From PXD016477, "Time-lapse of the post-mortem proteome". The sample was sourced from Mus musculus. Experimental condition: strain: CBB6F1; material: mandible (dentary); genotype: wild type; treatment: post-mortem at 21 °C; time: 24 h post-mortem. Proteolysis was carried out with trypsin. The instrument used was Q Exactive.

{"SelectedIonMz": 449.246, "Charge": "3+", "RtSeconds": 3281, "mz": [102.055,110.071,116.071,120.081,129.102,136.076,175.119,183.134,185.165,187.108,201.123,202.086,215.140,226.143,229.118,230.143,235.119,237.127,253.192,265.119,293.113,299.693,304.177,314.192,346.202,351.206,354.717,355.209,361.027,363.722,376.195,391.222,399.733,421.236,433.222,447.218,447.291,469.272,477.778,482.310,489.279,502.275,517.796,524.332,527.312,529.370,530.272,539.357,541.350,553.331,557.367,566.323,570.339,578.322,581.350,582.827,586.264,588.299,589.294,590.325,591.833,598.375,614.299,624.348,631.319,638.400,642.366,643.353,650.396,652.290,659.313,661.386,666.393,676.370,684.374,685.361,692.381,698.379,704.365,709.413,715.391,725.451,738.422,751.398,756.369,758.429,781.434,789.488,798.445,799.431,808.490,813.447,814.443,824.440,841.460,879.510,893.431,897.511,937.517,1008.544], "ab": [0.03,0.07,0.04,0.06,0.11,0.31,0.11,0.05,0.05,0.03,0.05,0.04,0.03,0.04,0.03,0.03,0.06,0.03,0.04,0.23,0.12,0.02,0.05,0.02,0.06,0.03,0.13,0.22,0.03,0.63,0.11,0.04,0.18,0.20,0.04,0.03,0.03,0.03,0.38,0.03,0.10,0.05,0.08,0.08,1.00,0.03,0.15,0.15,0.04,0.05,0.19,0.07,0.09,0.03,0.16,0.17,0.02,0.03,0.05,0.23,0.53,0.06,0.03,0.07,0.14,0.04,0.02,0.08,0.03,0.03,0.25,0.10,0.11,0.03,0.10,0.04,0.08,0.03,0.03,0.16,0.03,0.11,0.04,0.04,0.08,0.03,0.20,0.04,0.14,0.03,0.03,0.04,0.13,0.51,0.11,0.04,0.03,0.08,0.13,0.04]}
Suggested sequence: YEVIDQGPIRR
Assignment confidence: 0.99
Share of listed intensity explained: 50%
Cleavages seen: 7 of 10
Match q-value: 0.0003
Protein match: Coiled-coil domain-containing protein 80 (Ccdc80, Q8R2G6)
Termini: one end was not made by the enzyme
Order not shown by the fragments: G7-R10
Peaks accounted for:
- immonium E, 102.055
- immonium Y, 136.076
- y1, 175.119
- EV-CO internal, 201.123
- EV internal, 229.118
- a2, 265.119
- b2, 293.113
- y5^2, 299.693
- y2-NH3, 314.192
- y6-NH3^2, 355.209
- y6^2, 363.722
- y7^2, 421.236
- y8^2, 477.778
- y4-NH3, 524.332
- y9^2, 527.312
- y5-NH3, 581.350
- y10-H2O^2, 582.827
- y10^2, 591.833
- y5, 598.375
- y6-NH3, 709.413
- y7-NH3, 824.440
- y7, 841.460
- y8-NH3, 937.517